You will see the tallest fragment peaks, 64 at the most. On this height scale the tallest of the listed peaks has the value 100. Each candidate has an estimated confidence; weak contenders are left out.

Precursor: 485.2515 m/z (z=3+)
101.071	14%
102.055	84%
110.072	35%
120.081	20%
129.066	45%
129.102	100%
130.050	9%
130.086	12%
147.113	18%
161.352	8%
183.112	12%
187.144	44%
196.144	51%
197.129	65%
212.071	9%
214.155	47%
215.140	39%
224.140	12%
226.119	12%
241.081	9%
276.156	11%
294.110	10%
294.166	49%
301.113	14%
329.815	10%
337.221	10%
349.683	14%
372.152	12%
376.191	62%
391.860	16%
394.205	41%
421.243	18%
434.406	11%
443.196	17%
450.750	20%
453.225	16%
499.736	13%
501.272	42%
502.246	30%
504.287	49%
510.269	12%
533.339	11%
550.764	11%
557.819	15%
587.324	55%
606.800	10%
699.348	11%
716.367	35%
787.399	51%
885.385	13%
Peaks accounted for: y3 at 376.191 | y4 at 504.287 | y7 at 885.385 | y7++ at 443.196 | y8++ at 499.736 | y10++ at 606.800 | y5-H3PO4 at 587.324 | y5-H3PO4++ at 294.166 | y6-H3PO4 at 716.367 | y7-H3PO4 at 787.399 | y7-H3PO4++ at 394.205 | y8-H3PO4++ at 450.750 | y9-H3PO4++ at 501.272 | y10-H3PO4++ at 557.819 | b2-H2O at 224.140 | b3-H2O at 337.221 | a1 at 101.071 | a2 at 214.155 | int. LT-CO at 187.144 | int. LT-H2O at 197.129 | int. LT at 215.140 | immonium E at 102.055
What it could be:
1. QILTLAET(ph)KSNR: very high, 99%
Mods: phosphorylation on T8
Chemical formula: C58H105N18O23P
Bonds covered: 5 of 11
Neutral mass: 1452.733 Da
Residues the ladder does not order: Q1-I2, L3-T4, A6-T8, S10-R12

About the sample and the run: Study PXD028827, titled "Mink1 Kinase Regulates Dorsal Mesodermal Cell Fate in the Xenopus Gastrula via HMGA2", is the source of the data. The biological material was derived from Xenopus tropicalis. Conditions of this sample: material: whole embryo lysate, soluble fraction; genotype: mink1 crispant; treatment: Cas9 with mink1 sgRNA injection; time: stage 11.5. The peptides were measured on LTQ Orbitrap Elite.